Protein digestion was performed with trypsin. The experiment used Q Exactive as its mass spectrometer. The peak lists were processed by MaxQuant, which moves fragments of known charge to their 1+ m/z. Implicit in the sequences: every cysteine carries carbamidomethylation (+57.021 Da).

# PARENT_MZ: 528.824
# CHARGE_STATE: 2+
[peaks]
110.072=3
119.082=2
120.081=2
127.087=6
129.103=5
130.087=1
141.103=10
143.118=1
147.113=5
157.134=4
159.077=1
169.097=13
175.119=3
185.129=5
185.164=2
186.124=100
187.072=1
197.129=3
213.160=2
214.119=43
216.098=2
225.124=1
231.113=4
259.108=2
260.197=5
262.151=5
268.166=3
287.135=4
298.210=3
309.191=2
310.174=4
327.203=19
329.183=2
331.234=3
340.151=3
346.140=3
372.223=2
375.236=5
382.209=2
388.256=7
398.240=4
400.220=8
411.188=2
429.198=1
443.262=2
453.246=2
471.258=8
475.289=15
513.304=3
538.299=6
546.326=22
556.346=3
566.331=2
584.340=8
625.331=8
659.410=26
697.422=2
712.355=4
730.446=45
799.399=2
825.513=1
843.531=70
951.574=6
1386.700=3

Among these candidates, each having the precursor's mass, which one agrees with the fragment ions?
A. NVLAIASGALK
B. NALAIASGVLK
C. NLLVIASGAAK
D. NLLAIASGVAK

A.

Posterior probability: 0.99
Fragment annotation:
  129.10 y1-H2O
  130.09 y1-NH3
  147.11 y1
  157.13 int(LA-CO)
  159.08 int(AS)
  185.13 int(LA)
  185.16 int(VL-CO)
  186.12 a2
  213.16 int(VL)
  214.12 b2
  216.10 int(ASG)
  260.20 y2
  287.14 int(ASGA)
  309.19 b3-H2O
  310.17 b3-NH3
  327.20 b3
  329.18 int(IASG)
  331.23 y3
  388.26 y4
  398.24 b4
  475.29 y5
  546.33 y6
  659.41 y7
  730.45 y8
  825.51 y9-H2O
  843.53 y9